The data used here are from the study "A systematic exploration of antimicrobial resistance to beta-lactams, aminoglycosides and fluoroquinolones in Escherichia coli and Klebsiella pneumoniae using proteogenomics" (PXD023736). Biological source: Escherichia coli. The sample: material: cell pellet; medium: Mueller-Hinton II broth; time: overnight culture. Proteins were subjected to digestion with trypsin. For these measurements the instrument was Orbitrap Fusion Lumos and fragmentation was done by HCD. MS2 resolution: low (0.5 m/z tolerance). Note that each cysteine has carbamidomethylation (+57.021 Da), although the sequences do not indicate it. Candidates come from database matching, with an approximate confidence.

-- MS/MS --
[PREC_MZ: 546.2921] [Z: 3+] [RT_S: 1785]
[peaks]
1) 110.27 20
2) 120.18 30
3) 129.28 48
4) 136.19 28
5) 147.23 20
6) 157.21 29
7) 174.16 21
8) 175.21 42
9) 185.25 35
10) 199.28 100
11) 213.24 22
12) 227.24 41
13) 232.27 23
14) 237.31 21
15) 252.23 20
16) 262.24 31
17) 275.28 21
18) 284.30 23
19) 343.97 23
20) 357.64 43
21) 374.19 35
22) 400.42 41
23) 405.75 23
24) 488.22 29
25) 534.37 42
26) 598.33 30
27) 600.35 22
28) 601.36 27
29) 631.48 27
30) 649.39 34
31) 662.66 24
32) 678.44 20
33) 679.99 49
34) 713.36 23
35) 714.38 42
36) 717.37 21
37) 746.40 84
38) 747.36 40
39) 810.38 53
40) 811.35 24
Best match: LIVHHNLPDLM(+15.99)YR
Probability correct: 0.99
Formula: C74H117N21O19S
Bond coverage: 8 of 12
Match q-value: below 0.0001
Taxon: Escherichia coli
Residues whose order the peaks leave open: V3-H4, L10-Y12
Peak annotations:
136.19 imm. Y
157.21 y1-H2O
175.21 y1
199.28 a2
227.24 b2
232.27 b4 2+
357.64 b6 2+
598.33 y4
600.35 b5
713.36 y5
714.38 b6
810.38 y6
811.35 y6 isotope